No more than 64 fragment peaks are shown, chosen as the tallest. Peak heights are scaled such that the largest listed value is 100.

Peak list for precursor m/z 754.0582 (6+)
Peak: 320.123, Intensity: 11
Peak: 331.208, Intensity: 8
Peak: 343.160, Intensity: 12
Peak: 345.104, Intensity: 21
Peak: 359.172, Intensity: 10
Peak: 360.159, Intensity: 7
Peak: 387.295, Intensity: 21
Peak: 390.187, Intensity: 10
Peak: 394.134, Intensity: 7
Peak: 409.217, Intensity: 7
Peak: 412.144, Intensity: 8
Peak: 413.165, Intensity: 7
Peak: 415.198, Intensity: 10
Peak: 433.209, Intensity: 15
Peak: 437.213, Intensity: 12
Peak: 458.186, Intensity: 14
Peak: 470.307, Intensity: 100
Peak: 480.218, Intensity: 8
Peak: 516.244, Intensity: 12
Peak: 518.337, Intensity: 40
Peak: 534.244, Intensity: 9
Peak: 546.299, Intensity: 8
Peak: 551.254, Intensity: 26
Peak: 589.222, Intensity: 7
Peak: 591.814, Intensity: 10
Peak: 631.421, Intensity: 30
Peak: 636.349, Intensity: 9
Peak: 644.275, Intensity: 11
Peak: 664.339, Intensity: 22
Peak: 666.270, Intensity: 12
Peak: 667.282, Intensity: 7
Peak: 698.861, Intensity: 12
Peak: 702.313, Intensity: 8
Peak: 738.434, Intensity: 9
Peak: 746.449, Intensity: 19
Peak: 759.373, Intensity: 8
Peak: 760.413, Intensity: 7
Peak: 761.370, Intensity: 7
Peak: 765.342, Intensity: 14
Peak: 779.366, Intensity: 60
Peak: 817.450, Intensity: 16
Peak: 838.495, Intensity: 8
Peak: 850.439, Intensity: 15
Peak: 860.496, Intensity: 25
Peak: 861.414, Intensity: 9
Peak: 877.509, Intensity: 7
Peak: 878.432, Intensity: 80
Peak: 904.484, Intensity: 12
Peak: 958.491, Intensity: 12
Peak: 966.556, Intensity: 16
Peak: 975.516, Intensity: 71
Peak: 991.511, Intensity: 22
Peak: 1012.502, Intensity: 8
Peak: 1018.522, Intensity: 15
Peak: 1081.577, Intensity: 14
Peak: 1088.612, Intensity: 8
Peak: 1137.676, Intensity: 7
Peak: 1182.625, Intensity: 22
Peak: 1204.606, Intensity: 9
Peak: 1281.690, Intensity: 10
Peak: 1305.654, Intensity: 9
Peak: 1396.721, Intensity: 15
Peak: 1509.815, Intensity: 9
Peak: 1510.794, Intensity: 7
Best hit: none found

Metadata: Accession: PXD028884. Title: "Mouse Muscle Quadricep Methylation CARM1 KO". The sample material stems from Mus musculus. The peptides come from proteins digested with trypsin. The instrument was Q Exactive HF, and the fragmentation method was HCD.